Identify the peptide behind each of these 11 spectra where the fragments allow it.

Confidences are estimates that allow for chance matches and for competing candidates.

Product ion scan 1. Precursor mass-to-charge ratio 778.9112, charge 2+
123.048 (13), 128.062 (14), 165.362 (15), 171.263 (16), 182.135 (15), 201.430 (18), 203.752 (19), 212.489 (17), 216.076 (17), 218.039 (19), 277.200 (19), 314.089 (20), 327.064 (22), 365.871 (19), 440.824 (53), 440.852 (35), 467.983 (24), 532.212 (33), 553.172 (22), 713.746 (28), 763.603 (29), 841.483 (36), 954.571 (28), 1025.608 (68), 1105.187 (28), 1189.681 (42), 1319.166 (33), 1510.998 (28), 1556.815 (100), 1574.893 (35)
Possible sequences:
- SSGHYALVTQQPLR, probability 0.60
Peak identities: 1556.815 [p], 1025.608 [y9], 841.483 [y7], 532.212 [b5], 954.571 [y8]

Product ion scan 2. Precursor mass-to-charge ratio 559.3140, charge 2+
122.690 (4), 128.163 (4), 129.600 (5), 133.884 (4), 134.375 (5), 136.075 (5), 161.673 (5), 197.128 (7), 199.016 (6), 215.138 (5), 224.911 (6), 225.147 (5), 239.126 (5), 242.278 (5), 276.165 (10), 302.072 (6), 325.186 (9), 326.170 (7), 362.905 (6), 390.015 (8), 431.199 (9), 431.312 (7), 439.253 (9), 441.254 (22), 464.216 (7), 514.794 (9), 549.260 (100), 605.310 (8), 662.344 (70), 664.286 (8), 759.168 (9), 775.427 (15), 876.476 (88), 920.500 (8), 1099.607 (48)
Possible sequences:
- QLTLLGSETR, probability 0.99
Chemical formula: C47H84N14O17
Precursor mass error: -0.4 ppm
Intensity explained: 60%
Residues whose order the peaks leave open: Q1-L2, G6-E8, T9-R10
Peak identities: 549.260 [y5], 876.476 [y8], 662.344 [y6], 775.427 [y7], 276.165 [y2], 325.186 [b3-H2O], 439.253 [b4-NH3], 326.170 [b3-NH3], 197.128 [internal LT-H2O], 215.138 [internal LT]

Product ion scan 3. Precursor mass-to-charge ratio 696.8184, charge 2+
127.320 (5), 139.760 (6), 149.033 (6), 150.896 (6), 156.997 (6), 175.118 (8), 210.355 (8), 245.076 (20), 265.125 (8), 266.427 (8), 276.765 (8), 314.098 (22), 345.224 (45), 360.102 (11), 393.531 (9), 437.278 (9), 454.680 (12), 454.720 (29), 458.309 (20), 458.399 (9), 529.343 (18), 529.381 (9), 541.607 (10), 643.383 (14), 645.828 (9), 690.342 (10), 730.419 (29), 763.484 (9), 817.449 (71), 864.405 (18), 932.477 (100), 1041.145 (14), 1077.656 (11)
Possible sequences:
- ESDEDSSNALAVR, probability 0.99
Chemical formula: C54H89N17O26
Precursor mass error: +4.1 ppm
Intensity explained: 62%
Residues whose order the peaks leave open: E1-E4, A11-V12
Peak identities: 932.477 [y9], 817.449 [y8], 345.224 [y3], 730.419 [y7], 314.098 [b3-H2O], 458.309 [y4], 245.076 [internal DE], 529.343 [y5], 643.383 [y6], 360.102 [internal DED], 175.118 [y1]

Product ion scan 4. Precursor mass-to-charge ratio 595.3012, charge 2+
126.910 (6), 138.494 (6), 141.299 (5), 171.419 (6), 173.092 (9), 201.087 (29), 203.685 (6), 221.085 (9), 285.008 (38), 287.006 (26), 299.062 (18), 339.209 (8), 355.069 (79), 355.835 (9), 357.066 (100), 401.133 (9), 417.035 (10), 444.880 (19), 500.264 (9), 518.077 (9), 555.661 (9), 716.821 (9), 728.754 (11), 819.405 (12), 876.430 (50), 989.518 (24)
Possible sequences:
- AEIGSDEVIEK, probability 0.90
Chemical formula: C50H84N12O21
Precursor mass error: +0.4 ppm
Intensity explained: 24%
Residues whose order the peaks leave open: A1-E2, S5-K11
Peak identities: 876.430 [y8], 201.087 [b2], 989.518 [y9], 819.405 [y7], 173.092 [a2]

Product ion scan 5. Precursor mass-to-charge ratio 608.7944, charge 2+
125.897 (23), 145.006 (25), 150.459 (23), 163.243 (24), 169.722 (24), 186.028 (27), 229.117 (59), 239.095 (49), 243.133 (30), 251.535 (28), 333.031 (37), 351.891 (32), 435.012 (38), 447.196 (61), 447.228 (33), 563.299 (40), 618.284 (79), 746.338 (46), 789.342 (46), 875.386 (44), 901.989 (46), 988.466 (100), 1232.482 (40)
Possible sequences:
- EVLEQAENER, probability 0.90
Chemical formula: C49H81N15O21
Precursor mass error: +0.9 ppm
Intensity explained: 34%
Residues whose order the peaks leave open: E1-V2, A6-R10
Peak identities: 988.466 [y8], 618.284 [y5], 229.117 [b2], 746.338 [y6], 875.386 [y7]

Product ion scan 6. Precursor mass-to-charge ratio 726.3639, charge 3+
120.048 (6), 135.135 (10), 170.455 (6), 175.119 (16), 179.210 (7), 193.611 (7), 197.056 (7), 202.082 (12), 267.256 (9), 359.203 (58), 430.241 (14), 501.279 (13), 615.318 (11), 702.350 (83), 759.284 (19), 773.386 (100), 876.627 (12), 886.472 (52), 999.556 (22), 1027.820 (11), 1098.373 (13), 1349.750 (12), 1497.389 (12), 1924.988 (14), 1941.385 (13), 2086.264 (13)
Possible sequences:
- SNQSSTSLTNSALLASNAAPSR, probability 0.90
Chemical formula: C87H149N29O36
Precursor mass error: -1.0 ppm
Intensity explained: 69%
Residues whose order the peaks leave open: S1-N2, Q3-A12, P20-S21
Peak identities: 773.386 [y8], 702.350 [y7], 359.203 [y3], 886.472 [y9], 999.556 [y10], 175.119 [y1], 430.241 [y4], 501.279 [y5], 202.082 [b2], 615.318 [y6]

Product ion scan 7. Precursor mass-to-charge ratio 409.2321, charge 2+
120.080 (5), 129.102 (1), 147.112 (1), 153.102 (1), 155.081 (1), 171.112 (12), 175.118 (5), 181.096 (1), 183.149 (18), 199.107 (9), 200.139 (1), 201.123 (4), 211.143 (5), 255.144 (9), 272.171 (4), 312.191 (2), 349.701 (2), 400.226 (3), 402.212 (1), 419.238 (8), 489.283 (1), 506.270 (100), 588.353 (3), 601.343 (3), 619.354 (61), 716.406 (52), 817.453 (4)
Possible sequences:
- TPISFPR, probability 0.98
Chemical formula: C38H60N10O10
Precursor mass error: +0.3 ppm
Intensity explained: 97%
Residues whose order the peaks leave open: none
Peak identities: 506.270 [y4], 619.354 [y5], 716.406 [y6], 183.149 [internal PI-CO], 171.112 [a2], 255.144 [y2-NH3], 199.107 [b2], 419.238 [y3], 211.143 [internal PI], 120.080 [F immonium], 175.118 [y1], 817.453 [p], 272.171 [y2], 201.123 [internal IS], 400.226 [p-H2O^2+], 601.343 [y5-H2O], 312.191 [b3], 349.701 [y6-H2O^2+], 181.096 [b2-H2O], 402.212 [y3-NH3]

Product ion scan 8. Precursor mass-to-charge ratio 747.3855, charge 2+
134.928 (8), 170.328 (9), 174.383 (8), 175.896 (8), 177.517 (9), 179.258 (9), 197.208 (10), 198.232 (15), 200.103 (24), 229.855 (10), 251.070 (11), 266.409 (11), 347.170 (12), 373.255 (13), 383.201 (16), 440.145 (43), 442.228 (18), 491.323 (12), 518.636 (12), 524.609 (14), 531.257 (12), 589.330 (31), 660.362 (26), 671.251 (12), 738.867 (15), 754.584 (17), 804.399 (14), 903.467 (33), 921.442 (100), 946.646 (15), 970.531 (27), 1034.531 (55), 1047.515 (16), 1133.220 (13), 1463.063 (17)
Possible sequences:
- ISSTALNM[Oxidation]ASEVVR, probability 0.90
Chemical formula: C61H108N18O23S
Precursor mass error: +0.6 ppm
Intensity explained: 42%
Residues whose order the peaks leave open: I1-A5, N7-M8, S10-E11, V12-R14
Peak identities: 921.442 [y8], 1034.531 [y9], 589.330 [y5], 970.531 [y9-CH4SO], 660.362 [y6], 442.228 [b5-H2O], 738.867 [p-NH3^2+], 373.255 [y3]

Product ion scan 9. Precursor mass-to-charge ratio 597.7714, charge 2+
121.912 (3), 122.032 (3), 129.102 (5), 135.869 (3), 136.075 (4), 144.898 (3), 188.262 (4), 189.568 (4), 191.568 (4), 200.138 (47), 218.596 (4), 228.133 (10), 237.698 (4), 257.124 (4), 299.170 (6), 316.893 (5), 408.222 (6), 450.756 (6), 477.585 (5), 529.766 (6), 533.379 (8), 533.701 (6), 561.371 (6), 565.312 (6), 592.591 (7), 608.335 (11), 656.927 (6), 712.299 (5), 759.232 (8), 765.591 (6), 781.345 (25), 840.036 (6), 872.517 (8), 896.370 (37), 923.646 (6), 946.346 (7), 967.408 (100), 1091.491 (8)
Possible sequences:
- NLADEQFSDR, probability 0.90
Chemical formula: C49H75N15O20
Precursor mass error: -2.5 ppm
Intensity explained: 56%
Residues whose order the peaks leave open: N1-L2, E5-R10
Peak identities: 967.408 [y8], 200.138 [a2], 896.370 [y7], 781.345 [y6], 228.133 [b2], 299.170 [b3]

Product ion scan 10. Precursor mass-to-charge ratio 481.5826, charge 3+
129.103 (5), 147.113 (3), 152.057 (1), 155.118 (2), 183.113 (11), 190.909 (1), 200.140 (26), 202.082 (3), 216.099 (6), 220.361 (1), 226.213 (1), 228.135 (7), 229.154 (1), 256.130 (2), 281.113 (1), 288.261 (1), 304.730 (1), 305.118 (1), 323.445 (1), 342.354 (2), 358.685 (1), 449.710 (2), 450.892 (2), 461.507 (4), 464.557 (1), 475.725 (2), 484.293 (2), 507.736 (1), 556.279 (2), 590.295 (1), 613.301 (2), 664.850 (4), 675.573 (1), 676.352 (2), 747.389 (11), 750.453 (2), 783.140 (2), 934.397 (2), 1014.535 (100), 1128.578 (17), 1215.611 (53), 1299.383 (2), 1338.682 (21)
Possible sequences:
- NLSNPSARPNTGSK, probability 0.90
Chemical formula: C58H99N21O22
Precursor mass error: -1.0 ppm
Intensity explained: 73%
Residues whose order the peaks leave open: P5-S6, A7-S13
Peak identities: 1014.535 [y10], 1215.611 [y12], 200.140 [a2], 1128.578 [y11], 228.135 [b2], 216.099 [internal NT], 129.103 [y1-H2O], 664.850 [y13^2+], 147.113 [y1], 202.082 [internal SN], 613.301 [b6], 556.279 [y11-NH3^2+], 256.130 [internal PSA]

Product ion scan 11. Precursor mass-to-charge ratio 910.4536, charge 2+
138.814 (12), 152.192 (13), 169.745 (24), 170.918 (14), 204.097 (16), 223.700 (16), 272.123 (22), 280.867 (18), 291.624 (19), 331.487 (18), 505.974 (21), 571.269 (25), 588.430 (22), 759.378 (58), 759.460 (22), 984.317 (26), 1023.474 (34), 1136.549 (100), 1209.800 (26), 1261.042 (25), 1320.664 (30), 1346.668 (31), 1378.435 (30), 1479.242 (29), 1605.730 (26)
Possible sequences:
- GVDLDALLDMSTDDLVK, probability 0.90
Chemical formula: C77H130N18O30S
Precursor mass error: +0.3 ppm
Intensity explained: 35%
Residues whose order the peaks leave open: G1-D3, L4-D5, L8-K17
Peak identities: 1136.549 [y10], 759.378 [y7-H2O], 1320.664 [y12], 571.269 [b6], 272.123 [b3]

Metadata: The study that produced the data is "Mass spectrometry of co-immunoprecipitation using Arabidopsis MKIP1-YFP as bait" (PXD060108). In terms of species, the sample is from Arabidopsis thaliana. Soluble leaf proteins immunoprecipitated with anti-YFP µMACS beads; TCA precipitation, microwave trypsin digestion, optional Phoenix cleanup; nanoAcquity C18 90-min gradient, Q Exactive DDA top12 HCD; MaxQuant. Proteolysis was carried out with trypsin. Measured on Q Exactive. Multiply charged fragments may be listed at their singly charged m/z, since the data were charge-deconvoluted.